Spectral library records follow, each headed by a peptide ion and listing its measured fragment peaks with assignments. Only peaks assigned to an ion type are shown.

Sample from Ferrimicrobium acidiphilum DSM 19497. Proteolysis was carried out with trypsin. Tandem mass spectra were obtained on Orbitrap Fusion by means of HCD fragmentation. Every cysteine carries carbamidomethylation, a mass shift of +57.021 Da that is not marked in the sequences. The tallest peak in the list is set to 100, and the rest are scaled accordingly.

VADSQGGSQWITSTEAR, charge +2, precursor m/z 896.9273
```text
563.279,17 (y5)
664.330,69 (y6)
777.408,47 (y7)
963.494,26 (y8)
1091.553,36 (y9)
1178.582,18 (y10)
1235.615,27 (y11)
1292.623,100 (y12)
1420.679,16 (y13)
```
ID confidence: very strong

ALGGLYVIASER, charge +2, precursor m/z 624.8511
```text
136.075,25 (immonium Y)
157.133,40 (a2)
175.120,6 (y1)
185.128,21 (b2)
228.134,8 (internal-LGG)
299.172,23 (b4)
384.262,16 (a5)
391.197,11 (y3)
412.257,10 (b5)
462.232,25 (y4)
575.316,38 (b6)
674.387,56 (b7)
837.449,95 (y7)
950.528,12 (y8)
1007.553,19 (y9)
1064.575,100 (y10)
```
ID confidence: very strong

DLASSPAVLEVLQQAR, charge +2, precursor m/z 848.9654
```text
201.124,12 (a2)
229.119,14 (b2)
300.155,14 (b3)
502.276,9 (y4)
612.362,18 (y11²⁺)
714.425,14 (y6)
843.472,22 (y7)
956.554,44 (y8)
1055.628,15 (y9)
1126.655,8 (y10)
1223.713,100 (y11)
1310.737,19 (y12)
1397.785,13 (y13)
```
ID confidence: very strong